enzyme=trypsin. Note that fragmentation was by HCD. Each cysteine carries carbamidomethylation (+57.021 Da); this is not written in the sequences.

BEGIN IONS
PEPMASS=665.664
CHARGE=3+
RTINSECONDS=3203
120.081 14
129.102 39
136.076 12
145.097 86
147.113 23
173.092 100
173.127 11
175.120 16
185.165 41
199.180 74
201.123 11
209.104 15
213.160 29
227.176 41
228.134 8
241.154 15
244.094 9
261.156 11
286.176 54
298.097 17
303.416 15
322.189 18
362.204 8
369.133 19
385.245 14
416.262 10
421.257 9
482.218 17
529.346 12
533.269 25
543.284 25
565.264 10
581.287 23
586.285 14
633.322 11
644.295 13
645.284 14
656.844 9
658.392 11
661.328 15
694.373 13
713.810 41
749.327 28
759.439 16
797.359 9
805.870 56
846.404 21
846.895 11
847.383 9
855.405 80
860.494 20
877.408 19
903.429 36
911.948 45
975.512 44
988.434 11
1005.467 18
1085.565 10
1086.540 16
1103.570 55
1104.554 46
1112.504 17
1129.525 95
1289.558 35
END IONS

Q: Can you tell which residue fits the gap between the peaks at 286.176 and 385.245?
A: The peaks are 99.069 apart, matching valine (V) with residue mass 99.068.

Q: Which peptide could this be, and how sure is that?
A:
#1 TAIVIAHCPEGGQQGNTNK: 99%

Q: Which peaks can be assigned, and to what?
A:
b2+: 173.092
y11+: 1129.525
a2+: 145.097
y16++: 855.405
y15++: 805.870
b3+: 286.176
y17++: 911.948
y13++: 713.810
int IV-CO: 185.165
y1-H2O+: 129.102
y9+: 903.429
y12+: 1289.558
int IV: 213.160
y14++: 749.327
y5+: 533.269
y1+: 147.113
y8+: 846.404
int AHC: 369.133
int IAH: 322.189
y11-NH3+: 1112.504
int HC: 298.097
int IAHC: 482.218
y6+: 661.328
int AH: 209.104
b4+: 385.245
y12++: 645.284
y6-NH3+: 644.295
y16-NH3++: 846.895
y2+: 261.156
y11++: 565.264
int EGG: 244.094
y15-NH3++: 797.359
int VIAH: 421.257
y3+: 362.204

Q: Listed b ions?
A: b2, b3 and b4.